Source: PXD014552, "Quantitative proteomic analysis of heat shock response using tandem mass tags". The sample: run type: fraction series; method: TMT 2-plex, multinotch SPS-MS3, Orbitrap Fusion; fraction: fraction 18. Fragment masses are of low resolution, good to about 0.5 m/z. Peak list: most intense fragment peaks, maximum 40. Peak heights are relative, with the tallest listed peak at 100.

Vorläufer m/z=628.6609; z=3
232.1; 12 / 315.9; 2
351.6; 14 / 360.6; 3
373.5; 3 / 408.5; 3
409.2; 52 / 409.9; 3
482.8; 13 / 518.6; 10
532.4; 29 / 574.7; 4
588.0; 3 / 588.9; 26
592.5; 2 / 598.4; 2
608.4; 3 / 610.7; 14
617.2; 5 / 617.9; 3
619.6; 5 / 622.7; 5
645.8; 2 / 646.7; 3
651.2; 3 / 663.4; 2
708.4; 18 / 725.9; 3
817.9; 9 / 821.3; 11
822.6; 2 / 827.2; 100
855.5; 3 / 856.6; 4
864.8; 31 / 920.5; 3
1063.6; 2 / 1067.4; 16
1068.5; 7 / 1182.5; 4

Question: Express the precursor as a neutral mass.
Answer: The neutral mass is 1882.961 Da, from (m/z − 1.00728) × 3.

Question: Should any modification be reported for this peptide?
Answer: Yes. Modification(s): a TMT 6/10/11-plex tag on the N-terminus, a TMT 6/10/11-plex tag on K1 and carbamidomethylation on C9.

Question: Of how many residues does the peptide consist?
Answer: 13 residues in total.

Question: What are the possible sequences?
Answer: [TMT6plex]-K[TMT6plex]DDFVIGGC[Carbamidomethyl]SDGR
Match confidence: almost certain
Also possible: none

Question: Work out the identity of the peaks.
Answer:
y2	232.1
y6	651.2
y7	708.4
y8	821.3
y9	920.5
y10	1067.4
y11	1182.5
b2 2+	351.6
b3 2+	409.2
b4 2+	482.8
b5	1063.6
b5 2+	532.4
b6 2+	588.9
b7 2+	617.2
b8 2+	645.8
b9 2+	725.9
b11 2+	827.2
b12 2+	855.5
b7-H2O 2+	608.4
b11-H2O 2+	817.9
prec-H2O 3+	622.7
y10 isotope	1068.5

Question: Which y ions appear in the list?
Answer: y2, y6, y7, y8, y9, y10 and y11.